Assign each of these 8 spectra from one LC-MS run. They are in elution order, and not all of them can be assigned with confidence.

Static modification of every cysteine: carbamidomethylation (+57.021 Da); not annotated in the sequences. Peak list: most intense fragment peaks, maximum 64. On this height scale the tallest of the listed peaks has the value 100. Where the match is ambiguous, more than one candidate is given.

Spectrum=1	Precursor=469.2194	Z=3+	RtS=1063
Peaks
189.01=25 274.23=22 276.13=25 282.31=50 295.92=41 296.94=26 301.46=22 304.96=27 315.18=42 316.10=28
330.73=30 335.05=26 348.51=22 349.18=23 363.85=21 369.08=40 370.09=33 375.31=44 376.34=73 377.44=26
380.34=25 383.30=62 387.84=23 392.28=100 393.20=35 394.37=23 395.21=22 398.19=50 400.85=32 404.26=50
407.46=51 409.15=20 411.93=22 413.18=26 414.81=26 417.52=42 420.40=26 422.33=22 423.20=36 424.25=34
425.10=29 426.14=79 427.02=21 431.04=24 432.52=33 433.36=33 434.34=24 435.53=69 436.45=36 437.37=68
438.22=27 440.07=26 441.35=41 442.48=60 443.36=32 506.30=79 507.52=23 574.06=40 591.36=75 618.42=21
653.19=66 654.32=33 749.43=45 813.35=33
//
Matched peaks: -
Call: unidentified
Observed mass: 1404.636 Da

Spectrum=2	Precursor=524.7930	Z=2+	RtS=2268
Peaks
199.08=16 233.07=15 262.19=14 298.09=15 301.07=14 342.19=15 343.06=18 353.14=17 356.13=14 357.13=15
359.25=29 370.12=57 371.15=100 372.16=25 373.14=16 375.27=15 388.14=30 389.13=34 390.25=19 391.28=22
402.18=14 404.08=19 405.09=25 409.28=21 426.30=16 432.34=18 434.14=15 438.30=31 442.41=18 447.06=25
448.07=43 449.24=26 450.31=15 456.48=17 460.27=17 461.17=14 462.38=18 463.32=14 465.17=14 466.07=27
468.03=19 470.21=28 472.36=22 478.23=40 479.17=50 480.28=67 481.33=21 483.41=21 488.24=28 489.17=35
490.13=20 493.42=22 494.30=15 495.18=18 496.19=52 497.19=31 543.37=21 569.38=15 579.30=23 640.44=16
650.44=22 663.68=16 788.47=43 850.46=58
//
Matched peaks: 262.19 -> y2 +SR | 409.28 -> y3 +F | 480.28 -> y4 +A | 579.30 -> y5 +V | 650.44 -> y6 +A | 850.46 -> y8 +AE | 199.08 -> b2 +VV | 470.21 -> b5 +AEA | 569.38 -> b6 +V | 640.44 -> b7 +A | 481.33 -> y4 13C
Call: VVAEAVAFSR
Reliability: probable, 95%
Molecular formula: C47H77N13O14
Calculated mass: 1047.5713 Da
Mass error: +0.1 ppm
Observed mass: 1047.571 Da

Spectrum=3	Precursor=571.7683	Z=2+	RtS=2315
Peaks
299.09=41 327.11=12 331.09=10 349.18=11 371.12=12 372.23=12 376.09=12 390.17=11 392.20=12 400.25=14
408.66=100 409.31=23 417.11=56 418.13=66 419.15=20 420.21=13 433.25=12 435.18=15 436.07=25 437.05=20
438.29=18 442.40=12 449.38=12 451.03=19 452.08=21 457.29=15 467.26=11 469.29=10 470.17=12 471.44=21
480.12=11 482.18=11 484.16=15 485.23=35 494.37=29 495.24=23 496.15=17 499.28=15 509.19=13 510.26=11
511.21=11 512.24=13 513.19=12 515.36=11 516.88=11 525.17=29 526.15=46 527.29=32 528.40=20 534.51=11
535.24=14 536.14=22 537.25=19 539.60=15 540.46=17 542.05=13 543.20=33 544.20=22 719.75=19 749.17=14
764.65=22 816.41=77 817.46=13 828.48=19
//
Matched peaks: 816.41 -> y7 | 408.66 -> y7++ | 327.11 -> b2 +YY | 299.09 -> a2 | 817.46 -> y7 13C
Call: YYPANDIMR
Reliability: uncertain, 55%
Observed mass: 1141.522 Da

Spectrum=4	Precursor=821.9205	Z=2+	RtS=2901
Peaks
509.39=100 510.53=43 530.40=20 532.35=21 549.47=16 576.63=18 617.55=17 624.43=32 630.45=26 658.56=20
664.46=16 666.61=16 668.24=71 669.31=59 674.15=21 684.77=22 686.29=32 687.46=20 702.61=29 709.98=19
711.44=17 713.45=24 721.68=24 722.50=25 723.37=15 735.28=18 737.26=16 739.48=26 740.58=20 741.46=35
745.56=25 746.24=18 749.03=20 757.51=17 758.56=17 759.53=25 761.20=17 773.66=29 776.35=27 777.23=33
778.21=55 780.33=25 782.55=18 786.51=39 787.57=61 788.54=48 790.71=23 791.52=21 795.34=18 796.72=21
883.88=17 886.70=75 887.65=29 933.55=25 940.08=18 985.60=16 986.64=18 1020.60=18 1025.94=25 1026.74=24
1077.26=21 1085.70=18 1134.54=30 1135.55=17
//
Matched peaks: 509.39 -> y5 | 624.43 -> y6 +D | 787.57 -> y7 +Y | 886.70 -> y8 +V | 985.60 -> y9 +V | 658.56 -> b6 | 757.51 -> b7 +V | 1134.54 -> b10 +VYD | 739.48 -> b7-H2O | 630.45 -> a6 | 510.53 -> y5 13C | 887.65 -> y8 13C | 1135.55 -> b10 13C
Call: VNLDDTVVYDPPAPK
Reliability: uncertain, 50%
Observed mass: 1641.826 Da

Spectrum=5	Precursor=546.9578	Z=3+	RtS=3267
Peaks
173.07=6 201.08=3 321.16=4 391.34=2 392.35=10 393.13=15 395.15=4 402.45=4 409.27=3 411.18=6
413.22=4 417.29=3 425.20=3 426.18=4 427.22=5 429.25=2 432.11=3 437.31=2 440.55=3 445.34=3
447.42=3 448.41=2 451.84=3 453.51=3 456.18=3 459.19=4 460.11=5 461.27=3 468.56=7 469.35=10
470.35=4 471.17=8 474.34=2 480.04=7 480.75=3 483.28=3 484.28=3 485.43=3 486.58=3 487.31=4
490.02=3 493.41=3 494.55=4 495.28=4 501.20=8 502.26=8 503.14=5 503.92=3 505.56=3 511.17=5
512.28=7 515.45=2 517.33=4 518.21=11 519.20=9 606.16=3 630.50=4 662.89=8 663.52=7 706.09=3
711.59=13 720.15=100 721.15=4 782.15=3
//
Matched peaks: 517.33 -> y4 | 630.50 -> y5 +I | 662.89 -> y11++ | 720.15 -> y12++ +N | 518.21 -> y13+++ +L | 201.08 -> b2 +SL | 429.25 -> b4 +NN
Call: SLNNQFASFIDKVR
Reliability: uncertain, 45%
Observed mass: 1637.852 Da

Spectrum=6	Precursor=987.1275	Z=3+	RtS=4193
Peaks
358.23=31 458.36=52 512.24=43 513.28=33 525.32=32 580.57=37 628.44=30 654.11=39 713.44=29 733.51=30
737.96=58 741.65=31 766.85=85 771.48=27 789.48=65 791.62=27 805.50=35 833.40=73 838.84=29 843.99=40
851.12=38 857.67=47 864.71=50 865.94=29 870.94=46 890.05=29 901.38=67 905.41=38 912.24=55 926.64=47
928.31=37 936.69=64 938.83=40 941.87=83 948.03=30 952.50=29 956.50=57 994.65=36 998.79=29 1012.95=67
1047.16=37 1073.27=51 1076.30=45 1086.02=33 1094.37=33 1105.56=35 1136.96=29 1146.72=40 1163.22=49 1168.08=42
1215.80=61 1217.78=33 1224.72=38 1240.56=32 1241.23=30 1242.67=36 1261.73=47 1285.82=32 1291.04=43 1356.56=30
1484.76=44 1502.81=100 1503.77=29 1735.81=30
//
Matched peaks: -
Call: unidentified
Observed mass: 2958.361 Da

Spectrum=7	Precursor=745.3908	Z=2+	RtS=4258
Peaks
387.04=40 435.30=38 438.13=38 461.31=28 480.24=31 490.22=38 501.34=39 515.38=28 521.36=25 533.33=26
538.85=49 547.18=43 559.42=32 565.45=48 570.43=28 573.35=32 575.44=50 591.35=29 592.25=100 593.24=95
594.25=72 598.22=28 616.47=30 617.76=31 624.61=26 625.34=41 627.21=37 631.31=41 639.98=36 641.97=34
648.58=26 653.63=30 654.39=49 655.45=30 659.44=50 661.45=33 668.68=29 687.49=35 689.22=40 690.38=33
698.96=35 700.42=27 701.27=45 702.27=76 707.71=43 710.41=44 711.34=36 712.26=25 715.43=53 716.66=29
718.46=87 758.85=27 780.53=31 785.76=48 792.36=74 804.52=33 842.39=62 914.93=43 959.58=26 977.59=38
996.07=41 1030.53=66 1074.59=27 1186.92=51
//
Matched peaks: -
Call: unassigned
Observed mass: 1488.767 Da

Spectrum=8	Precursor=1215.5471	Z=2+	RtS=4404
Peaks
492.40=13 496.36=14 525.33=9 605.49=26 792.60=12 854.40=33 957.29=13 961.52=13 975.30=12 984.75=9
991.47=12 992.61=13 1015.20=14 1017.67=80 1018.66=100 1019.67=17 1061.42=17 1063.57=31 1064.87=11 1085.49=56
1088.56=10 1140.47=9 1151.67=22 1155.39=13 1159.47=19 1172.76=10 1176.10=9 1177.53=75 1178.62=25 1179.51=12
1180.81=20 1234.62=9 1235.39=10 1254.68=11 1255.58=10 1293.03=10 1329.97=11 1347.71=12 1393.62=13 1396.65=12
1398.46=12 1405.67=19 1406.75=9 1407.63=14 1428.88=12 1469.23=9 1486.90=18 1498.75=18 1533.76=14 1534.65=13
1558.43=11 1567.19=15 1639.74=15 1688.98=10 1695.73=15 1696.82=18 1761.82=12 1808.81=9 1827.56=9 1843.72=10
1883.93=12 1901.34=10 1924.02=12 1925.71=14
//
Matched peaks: 492.40 -> y4 | 605.49 -> y5 +L | 1017.67 -> y8 +PEW | 1177.53 -> y9 +C | 1405.67 -> y11 +DL | 1924.02 -> y15 | 1140.47 -> b9 | 1639.74 -> b13 | 1396.65 -> b11-NH3 | 1808.81 -> y14 or b14-NH3 | 1178.62 -> y9 13C | 1406.75 -> y11 13C
Call: VFIM(+15.99)DNCEDLCPEWLAFVR
Reliability: secure, 99%
Molecular formula: C108H160N26O32S3
Calculated mass: 2429.0854 Da
Mass error: -2.4 ppm
Observed mass: 2429.080 Da

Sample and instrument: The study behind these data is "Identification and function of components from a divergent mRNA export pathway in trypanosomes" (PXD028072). The analysed material came from Trypanosoma cruzi Dm28c. Affinity-purified proteins were run into 4–12% NuPAGE gel, silver-stained, excised and digested in-gel with trypsin; peptides were analysed by nano LC-MS/MS on C18 with an Orbitrap (data-dependent CID). Experimental condition: strain: Dm28c; genotype: wild type. Digest: trypsin. Mass spectrometer used: LTQ Orbitrap XL ETD. MS2 resolution: low (0.5 m/z tolerance).